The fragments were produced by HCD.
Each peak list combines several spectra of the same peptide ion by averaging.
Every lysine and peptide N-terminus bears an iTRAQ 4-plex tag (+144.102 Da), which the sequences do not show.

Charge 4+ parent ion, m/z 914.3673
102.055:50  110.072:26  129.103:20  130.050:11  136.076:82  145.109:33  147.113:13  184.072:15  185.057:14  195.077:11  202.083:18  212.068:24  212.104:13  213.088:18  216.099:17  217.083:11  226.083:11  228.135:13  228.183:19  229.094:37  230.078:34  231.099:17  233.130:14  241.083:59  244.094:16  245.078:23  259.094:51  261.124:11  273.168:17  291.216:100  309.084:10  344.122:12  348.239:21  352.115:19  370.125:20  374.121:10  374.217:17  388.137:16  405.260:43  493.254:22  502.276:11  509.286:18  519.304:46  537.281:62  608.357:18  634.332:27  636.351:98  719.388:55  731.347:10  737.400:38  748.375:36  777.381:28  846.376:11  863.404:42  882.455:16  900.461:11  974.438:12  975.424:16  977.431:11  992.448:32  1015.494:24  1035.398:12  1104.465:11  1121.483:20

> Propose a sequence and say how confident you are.
QTYVTYDNNNDDDADEEEEEEEDNDNNK 99%

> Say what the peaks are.
102.055 Imm-E, 136.076 Imm-Y, 145.109 tag ion, 202.083 internal DN-CO, 217.083 internal DE-CO, 229.094 internal NN, 230.078 internal DN, 231.099 internal EE-CO, 241.083 internal EE-H2O, 245.078 internal DE, 259.094 internal EE, 273.168 b1+, 291.216 y1+, 344.122 internal DNN, 370.125 internal EEE-H2O, 374.121 internal DEE, 374.217 b2+, 388.137 internal EEE, 405.260 y2+, 502.276 y3-NH3+, 509.286 a3+, 519.304 y3+, 537.281 b3+, 608.357 a4+, 634.332 y4+, 636.351 b4+, 719.388 b5-H2O+, 731.347 y5-NH3+, 737.400 b5+, 748.375 y5+, 846.376 y6-NH3+, 863.404 y6+, 882.455 b6-H2O+, 900.461 b6+, 974.438 y7-H2O+, 975.424 y7-NH3+, 992.448 y7+, 1015.494 b7+, 1104.465 y8-NH3+, 1121.483 y8+